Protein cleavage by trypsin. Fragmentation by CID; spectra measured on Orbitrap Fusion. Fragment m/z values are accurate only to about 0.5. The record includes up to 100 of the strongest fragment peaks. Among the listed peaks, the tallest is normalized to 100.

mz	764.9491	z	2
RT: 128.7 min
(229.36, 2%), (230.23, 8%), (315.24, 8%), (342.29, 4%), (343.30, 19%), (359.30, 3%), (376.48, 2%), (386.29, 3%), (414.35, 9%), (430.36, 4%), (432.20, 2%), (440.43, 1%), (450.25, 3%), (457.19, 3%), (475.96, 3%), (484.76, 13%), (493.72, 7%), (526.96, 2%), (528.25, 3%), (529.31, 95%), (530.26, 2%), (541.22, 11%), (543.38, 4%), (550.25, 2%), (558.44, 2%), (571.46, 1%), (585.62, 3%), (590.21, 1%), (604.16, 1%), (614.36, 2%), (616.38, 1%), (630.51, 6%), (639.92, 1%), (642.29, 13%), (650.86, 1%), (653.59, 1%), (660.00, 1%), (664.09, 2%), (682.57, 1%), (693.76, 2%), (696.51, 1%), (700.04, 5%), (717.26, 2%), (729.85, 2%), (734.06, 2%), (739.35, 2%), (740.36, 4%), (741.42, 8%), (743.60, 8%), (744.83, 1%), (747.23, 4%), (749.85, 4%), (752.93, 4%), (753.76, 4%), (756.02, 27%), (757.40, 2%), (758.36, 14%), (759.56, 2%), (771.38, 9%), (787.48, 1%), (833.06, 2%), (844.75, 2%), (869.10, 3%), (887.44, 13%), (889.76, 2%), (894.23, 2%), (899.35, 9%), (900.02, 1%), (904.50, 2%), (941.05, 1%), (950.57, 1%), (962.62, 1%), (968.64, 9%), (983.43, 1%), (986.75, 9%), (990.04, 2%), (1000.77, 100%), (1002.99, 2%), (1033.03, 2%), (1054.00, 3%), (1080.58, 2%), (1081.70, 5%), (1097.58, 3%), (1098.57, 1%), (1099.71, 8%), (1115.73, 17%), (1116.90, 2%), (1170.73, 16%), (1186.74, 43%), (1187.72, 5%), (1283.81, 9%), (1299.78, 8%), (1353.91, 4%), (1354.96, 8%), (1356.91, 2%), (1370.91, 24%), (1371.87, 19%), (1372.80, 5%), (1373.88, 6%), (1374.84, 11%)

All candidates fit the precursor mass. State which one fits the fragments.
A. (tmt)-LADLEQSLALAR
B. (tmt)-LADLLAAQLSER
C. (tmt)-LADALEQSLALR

A, that is, (tmt)-LADLEQSLALAR. Matches (b and y ions) = 22 for A, 10 for B and 10 for C.

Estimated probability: 99%
What each peak is:
ion	m/z
y3	359.30
y4	430.36
y5	543.38
y6	630.51
y7	758.36
y8	887.44
y9	1000.77
y10	1115.73
y11	1186.74
b1	343.30
b2	414.35
b3	529.31
b4	642.29
b5	771.38
b6	899.35
b7	986.75
b8	1099.71
b9	1170.73
b10	1283.81
b11	1354.96
y3-NH3	342.29
y7-H2O	740.36
y7-NH3	741.42
y10-H2O	1097.58
b7-H2O	968.64
b8-H2O	1081.70
a1	315.24
a2	386.29
a5	743.60
precursor-H2O++	756.02
b3 iso1	530.26
y10 iso1	1116.90
y11 iso1	1187.72